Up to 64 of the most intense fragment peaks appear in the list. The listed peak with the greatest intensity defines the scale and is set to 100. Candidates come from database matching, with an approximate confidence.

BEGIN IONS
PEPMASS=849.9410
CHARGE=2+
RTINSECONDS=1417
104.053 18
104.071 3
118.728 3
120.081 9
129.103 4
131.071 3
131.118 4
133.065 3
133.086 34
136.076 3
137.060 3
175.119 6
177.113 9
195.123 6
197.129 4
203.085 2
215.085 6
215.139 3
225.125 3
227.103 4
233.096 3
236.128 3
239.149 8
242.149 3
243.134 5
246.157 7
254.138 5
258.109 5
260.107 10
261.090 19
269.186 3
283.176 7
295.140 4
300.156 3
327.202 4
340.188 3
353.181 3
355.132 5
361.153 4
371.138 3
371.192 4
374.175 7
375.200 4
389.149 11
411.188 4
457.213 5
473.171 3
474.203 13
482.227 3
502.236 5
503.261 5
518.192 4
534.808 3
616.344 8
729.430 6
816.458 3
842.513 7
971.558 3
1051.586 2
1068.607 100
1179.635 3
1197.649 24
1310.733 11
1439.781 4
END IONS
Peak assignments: 104.05 -> immonium M | 175.12 -> y1 | 203.09 -> internal AM | 215.14 -> internal EL-CO | 225.13 -> internal EL-H2O | 227.10 -> internal EP | 233.10 -> internal ME-CO | 242.15 -> internal LQ | 243.13 -> internal EL | 246.16 -> y2 | 258.11 -> internal QE | 260.11 -> b3 | 261.09 -> internal ME | 340.19 -> internal LEP | 353.18 -> internal LQE-H2O | 361.15 -> a4 | 371.14 -> b4-H2O | 371.19 -> internal LQE | 374.18 -> internal MEL | 375.20 -> y3 | 389.15 -> b4 | 502.24 -> b5 | 503.26 -> y4 | 534.81 -> y9^2+ | 616.34 -> y5 | 729.43 -> y6 | 842.51 -> y7 | 971.56 -> y8 | 1051.59 -> y9-NH3 | 1068.61 -> y9 | 1179.64 -> y10-H2O | 1197.65 -> y10 | 1310.73 -> y11 | 1439.78 -> y12
Top candidate: GAMELEPELLLQEAR
Posterior probability: 0.99
PTMs: none
Molecular formula: C73H123N19O25S
Explained intensity: 64%
Bond coverage: 12 of 14
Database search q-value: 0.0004
Precursor neutral mass: 1697.867 Da

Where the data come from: The study covers Homo sapiens and Mus musculus. The proteins were cleaved with trypsin. Ion dissociation was performed by HCD.